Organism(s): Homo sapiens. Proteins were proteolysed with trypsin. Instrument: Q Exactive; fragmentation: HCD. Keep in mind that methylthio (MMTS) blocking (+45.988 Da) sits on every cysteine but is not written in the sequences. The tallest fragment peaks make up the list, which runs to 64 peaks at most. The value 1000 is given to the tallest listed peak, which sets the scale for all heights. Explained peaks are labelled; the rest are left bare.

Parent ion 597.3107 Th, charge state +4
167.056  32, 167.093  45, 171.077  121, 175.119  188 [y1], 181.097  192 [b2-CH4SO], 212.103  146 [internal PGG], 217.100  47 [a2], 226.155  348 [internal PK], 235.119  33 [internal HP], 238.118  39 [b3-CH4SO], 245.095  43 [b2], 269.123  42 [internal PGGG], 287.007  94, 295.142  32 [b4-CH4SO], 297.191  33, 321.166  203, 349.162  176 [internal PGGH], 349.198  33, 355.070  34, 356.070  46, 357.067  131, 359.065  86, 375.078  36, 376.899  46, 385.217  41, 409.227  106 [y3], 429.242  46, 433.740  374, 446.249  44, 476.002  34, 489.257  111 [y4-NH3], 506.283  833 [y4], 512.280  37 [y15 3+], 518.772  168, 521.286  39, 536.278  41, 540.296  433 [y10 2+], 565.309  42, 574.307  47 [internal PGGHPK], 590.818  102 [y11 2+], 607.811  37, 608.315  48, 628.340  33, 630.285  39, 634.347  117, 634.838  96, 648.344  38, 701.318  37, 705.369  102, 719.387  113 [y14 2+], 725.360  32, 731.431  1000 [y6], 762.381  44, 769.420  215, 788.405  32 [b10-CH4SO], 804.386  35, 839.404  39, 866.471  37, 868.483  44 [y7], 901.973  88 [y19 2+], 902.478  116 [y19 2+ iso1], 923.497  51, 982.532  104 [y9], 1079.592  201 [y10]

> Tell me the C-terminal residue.
R (arginine).

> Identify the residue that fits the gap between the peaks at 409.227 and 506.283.
The residue matching the gap of 97.056 is proline (P), residue mass 97.053.

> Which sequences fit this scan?
- M[Oxidation]PGGPKPGGGPGLSTPGGHPKPPHR | high, 95%

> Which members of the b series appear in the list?
b2.

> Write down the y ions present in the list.
y1, y3, y4, y6, y7, y9, y10, y11, y14, y15 and y19.

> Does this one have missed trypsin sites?
Zero.

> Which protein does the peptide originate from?
Splicing factor, proline- and glutamine-rich (SFPQ, P23246), residues 212 to 236.